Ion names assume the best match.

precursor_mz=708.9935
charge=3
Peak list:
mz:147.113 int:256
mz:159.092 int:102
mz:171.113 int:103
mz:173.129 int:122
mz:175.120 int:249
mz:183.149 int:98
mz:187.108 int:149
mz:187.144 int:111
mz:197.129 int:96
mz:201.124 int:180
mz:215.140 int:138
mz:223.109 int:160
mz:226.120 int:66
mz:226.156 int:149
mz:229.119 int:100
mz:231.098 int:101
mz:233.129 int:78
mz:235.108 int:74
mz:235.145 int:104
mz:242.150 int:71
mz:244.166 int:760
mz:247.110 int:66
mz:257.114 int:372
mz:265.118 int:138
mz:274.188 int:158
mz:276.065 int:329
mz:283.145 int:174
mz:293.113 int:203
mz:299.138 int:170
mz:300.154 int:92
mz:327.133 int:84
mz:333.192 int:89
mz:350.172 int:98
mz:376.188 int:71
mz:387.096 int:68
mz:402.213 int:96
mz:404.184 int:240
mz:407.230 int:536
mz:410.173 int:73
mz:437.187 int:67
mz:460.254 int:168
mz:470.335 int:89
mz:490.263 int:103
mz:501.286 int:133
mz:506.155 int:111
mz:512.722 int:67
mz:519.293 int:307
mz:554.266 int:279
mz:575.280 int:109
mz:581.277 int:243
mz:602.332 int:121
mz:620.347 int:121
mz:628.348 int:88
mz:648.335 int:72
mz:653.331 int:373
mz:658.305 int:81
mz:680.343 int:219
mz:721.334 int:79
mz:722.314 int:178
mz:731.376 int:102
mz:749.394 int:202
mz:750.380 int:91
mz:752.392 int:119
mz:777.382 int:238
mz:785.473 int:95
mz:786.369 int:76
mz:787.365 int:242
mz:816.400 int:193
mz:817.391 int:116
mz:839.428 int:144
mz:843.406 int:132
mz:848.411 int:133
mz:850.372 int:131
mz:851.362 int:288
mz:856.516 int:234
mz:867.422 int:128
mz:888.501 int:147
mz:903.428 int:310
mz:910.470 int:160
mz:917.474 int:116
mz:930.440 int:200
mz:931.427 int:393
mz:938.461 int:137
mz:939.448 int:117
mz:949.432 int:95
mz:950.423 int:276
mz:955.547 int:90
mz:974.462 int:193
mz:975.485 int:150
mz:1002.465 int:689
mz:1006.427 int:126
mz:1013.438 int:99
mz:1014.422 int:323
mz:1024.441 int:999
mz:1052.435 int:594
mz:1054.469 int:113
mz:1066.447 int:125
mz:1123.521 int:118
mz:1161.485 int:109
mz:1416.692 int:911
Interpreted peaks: 147.113 is y1 | 244.166 is y2 | 407.230 is y3 | 554.266 is y4 | 653.331 is y5 | 816.400 is y6 | 931.427 is y7 | 1002.465 is y8 | 333.192 is b3 | 519.293 is b5 | 620.347 is b6 | 749.394 is b7 | 1024.441 is b9 | 512.722 is b9²⁺ | 1123.521 is b10 | 786.369 is b14²⁺ | 226.156 is y2-H2O | 867.422 is y7-CH4SO | 938.461 is y8-CH4SO | 402.213 is b4-H2O | 501.286 is b5-H2O | 602.332 is b6-H2O | 731.376 is b7-H2O | 1006.427 is b9-H2O | 851.362 is b15-NH3²⁺ | 410.173 is int(YVM(+15.99)) | 506.155 is int(TEC(+57.02)D)
Candidate peptides:
#1 KFGSVTEC(+57.02)DVAS(+27.99)YVM(+15.99)YPK (fairly high, 90%)
Modified residues: carbamidomethylation on C8, formylation on S12 and oxidation on M15
Share of listed intensity explained: 37%
Backbone bonds with an ion: 13 of 17
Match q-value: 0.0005
Source protein: Pyruvate carboxylase (SMACR_05967, A0A8S8ZUM7)
Location: 967-984
Species: Sordaria macrospora
Observed mass: 2123.959 Da
Order not shown by the fragments: K1-G3, S4-V5, C8-D9

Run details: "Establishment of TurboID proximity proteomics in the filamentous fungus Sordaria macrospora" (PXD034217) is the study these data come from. Species: Sordaria macrospora. Recorded for this sample: material: mycelium; medium: Sordaria Westergaard's medium with 50 nM biotin and 40 mg/L arginine; time: 4 days growth; treatment: biotin boost 10 µM, 30 min; extract: biotin affinity purification (Strep-Tactin). The sample was digested using trypsin. Instrument of acquisition: Q Exactive HF. Multiply charged fragments may be listed at their singly charged m/z, since the data were charge-deconvoluted.